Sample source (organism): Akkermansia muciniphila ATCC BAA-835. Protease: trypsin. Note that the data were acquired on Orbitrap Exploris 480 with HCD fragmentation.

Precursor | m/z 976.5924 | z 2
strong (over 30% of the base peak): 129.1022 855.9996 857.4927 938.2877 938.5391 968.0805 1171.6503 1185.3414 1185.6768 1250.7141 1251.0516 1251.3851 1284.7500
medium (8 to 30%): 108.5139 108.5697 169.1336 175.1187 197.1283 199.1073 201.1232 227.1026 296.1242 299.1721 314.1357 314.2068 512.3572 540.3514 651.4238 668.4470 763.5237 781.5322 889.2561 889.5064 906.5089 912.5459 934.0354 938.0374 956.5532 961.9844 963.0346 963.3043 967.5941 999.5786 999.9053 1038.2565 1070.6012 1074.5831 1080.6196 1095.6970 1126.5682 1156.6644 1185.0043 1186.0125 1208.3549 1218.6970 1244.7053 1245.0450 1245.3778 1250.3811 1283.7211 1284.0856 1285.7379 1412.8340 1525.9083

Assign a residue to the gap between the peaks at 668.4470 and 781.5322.
Here the gap is 113.0852, a match for leucine or isoleucine (L/I) with its residue mass of 113.0841.

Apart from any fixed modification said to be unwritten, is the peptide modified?
Nope.

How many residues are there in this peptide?
It contains 17 residues.

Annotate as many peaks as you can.
175.12 → y1 +R
857.49 → y7
956.55 → y8 +V
1070.60 → y9 +N
1171.65 → y10 +T
1284.75 → y11 +L
1412.83 → y12 +K
1525.91 → y13 +L
856.00 → y15^2 +GQ
912.55 → y16^2 +I
540.35 → b5
668.45 → b6 +K
781.53 → b7 +L
1095.70 → b10 +TNV
938.54 → y8-18
651.42 → b6-17
763.52 → b7-18
512.36 → a5
967.59 → parent-18^2
968.08 → parent-17^2
299.17 → internal-IGQ

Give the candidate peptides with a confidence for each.
1. KIGQLKLTNVPMLEVLR	99%

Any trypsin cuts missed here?
2 found, after K1 and K6.